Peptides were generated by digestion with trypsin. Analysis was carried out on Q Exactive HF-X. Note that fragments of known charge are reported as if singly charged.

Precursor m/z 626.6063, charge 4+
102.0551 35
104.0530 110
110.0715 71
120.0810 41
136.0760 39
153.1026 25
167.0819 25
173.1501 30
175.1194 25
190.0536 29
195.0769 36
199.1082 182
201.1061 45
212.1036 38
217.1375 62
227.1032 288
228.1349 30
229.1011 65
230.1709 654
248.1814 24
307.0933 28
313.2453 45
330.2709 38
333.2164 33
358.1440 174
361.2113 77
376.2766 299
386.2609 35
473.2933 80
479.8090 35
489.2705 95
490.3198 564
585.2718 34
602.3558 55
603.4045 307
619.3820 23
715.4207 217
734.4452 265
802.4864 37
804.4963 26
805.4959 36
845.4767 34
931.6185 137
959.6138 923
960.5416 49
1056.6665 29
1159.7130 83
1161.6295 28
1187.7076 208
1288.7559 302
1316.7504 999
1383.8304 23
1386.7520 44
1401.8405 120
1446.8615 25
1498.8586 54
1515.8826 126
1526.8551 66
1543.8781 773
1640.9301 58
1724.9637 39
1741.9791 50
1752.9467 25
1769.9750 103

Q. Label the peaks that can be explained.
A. 376.28 = y1; 490.32 = y2; 603.40 = y3; 734.45 = y4; 960.54 = y6; 361.21 = b1; 489.27 = b2; 602.36 = b3; 959.61 = b4; 1056.67 = b5; 1187.71 = b6; 1316.75 = b7; 715.42 = b8^2; 1543.88 = b9; 1640.93 = b10; 1769.98 = b11; 473.29 = y2-NH3; 845.48 = y5-H2O; 1526.86 = b9-NH3; 1752.95 = b11-NH3; 333.22 = a1; 931.62 = a4; 1159.71 = a6; 1288.76 = a7; 1515.88 = a9; 1741.98 = a11; 199.11 = int PE-CO; 201.11 = int PM-CO; 212.10 = int NP; 227.10 = int PE; 228.13 = int IN; 229.10 = int PM; 358.14 = int PME; 585.27 = int PMEIN; 102.06 = imm. E; 104.05 = imm. M; 230.17 = whole tag

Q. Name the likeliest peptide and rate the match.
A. {"[+229.1629]-MQLK[+229.1629]PMEINPEMLNK[+229.1629]": "99%"}

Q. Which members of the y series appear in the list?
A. y1, y2, y3, y4 and y6.

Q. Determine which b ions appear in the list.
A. b1, b2, b3, b4, b5, b6, b7, b8, b9, b10 and b11.